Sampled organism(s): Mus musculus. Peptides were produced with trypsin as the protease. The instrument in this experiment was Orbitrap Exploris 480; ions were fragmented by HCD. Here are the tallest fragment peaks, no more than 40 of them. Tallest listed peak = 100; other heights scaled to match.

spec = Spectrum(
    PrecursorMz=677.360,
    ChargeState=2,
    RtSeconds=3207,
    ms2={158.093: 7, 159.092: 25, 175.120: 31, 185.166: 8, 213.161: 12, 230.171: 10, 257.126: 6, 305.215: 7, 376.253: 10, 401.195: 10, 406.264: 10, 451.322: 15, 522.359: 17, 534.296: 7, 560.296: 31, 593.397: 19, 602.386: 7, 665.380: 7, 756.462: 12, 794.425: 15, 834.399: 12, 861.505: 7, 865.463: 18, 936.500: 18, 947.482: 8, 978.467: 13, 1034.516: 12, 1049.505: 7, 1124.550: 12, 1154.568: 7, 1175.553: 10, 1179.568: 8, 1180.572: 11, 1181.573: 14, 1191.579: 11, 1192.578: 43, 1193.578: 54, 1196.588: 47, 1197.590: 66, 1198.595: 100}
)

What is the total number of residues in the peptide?
10 residues.

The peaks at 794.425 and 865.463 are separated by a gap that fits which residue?
The gap equals 71.038 and corresponds to alanine (A), which has a residue mass of 71.037.

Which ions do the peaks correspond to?
y1-NH3+ (158.093) | imm. W (159.092) | y1+ (175.120) | cleaved tag (305.215) | b1+ (376.253) | y3-NH3+ (401.195) | y5+ (560.296) | b4+ (665.380) | b5+ (794.425) | b6+ (865.463) | b7+ (936.500) | y9+ (978.467)

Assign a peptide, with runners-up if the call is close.
- [TMTpro]-ASTTEAAWGR [very high, 99%]
Likely also present: [TMTpro]-TPVASTHSISSATTPDR (3+), giving b3+ (602.386) | y8+ (834.399) | b6+ (861.505) | y9+ (947.482) | y10+ (1034.516)